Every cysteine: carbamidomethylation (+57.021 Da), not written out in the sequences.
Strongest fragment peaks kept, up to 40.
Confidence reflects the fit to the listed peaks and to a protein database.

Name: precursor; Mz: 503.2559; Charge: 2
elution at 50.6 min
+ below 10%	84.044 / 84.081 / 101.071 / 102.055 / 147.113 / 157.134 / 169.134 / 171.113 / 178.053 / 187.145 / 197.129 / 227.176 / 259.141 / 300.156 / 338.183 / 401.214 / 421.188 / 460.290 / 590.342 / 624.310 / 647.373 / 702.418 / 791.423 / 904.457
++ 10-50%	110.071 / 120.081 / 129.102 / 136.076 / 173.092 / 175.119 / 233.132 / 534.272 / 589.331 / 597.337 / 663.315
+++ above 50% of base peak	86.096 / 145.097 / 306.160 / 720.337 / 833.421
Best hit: TALGELDMR
Confidence: 99%
Modified residues: none
Error: +1.2 ppm
Bonds covered: 8 of 8
Protein match: Transmembrane protein (TGME49_205360, S8GDT3)
Measured neutral mass: 1004.497 Da
Order taken from the database: none
Peak assignments:
y_1 175.119
y_2 306.160
y_3 421.188
y_4 534.272
y_5 663.315
y_6 720.337
y_7 833.421
y_8 904.457
b_2 173.092
a_2 145.097
internal-LG 171.113
internal-LGE 300.156
imm. E-18 84.044
imm. L/I 86.096
imm. E 102.055

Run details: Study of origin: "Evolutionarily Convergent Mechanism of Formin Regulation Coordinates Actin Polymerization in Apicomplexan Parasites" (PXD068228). Origin (species): Toxoplasma gondii ME49. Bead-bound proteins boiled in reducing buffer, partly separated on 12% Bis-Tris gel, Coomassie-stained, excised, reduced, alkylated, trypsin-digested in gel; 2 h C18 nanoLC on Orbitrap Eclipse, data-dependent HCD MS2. Experimental condition: strain: ME49; extract: in-gel tryptic digest. Proteins were subjected to digestion with trypsin. For these measurements the instrument was Orbitrap Eclipse.